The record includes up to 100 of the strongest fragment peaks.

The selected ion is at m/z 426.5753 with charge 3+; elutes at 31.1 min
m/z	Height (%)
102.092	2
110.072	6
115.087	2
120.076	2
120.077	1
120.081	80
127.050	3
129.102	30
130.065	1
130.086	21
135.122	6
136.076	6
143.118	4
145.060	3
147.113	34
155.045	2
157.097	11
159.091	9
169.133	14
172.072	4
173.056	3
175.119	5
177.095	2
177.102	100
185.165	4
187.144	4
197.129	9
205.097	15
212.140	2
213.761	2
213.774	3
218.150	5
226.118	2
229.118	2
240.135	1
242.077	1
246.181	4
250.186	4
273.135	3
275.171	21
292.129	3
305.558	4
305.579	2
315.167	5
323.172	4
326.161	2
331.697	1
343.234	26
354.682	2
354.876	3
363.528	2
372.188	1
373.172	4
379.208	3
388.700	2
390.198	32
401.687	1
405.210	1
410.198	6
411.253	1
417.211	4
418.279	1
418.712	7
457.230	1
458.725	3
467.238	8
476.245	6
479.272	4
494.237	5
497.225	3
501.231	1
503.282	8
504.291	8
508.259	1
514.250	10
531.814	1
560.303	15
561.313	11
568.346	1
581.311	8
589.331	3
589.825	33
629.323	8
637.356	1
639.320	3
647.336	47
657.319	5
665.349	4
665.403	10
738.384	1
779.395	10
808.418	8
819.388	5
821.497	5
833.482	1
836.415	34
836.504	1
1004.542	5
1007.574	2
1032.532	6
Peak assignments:
| m/z | ion |
|---|---|
| 147.113 | y1 +K |
| 246.181 | y2 +V |
| 343.234 | y3 +P |
| 568.346 | y5 +PQ |
| 665.403 | y6 +P |
| 821.497 | y7 +R |
| 411.253 | y7^2 |
| 1007.574 | y8 +W |
| 504.291 | y8^2 |
| 561.313 | y9^2 +N |
| 589.825 | y10^2 +G |
| 157.097 | b2 +VG |
| 1032.532 | b9 |
| 130.086 | y1-NH3 |
| 581.311 | y10-NH3^2 |
| 508.259 | b9-NH3^2 |
| 129.102 | a2 |
| 1004.542 | a9 |
| 323.172 | int. PPQ |
| 457.230 | int. NWR |
| 479.272 | int. RPPQ |
| 514.250 | int. GNWR |
| 159.091 | imm. W |
Assignment: VGNWRPPQPVK
Est. probability: 0.99
Modified residues: none
Elemental formula: C59H92N18O14
Theoretical neutral mass: 1276.7040 Da
Error: +0.0 ppm
From protein: Carbonic anhydrase 3 (Ca3, P16015)
Observed mass: 1276.704 Da
Order not shown by the fragments: P7-Q8

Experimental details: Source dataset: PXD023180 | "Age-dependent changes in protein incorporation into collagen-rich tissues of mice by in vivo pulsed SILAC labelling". This one is from Mus musculus. Experimental condition: treatment: pulsed SILAC heavy lysine diet. The enzyme used for digestion was trypsin. Fragmentation: HCD.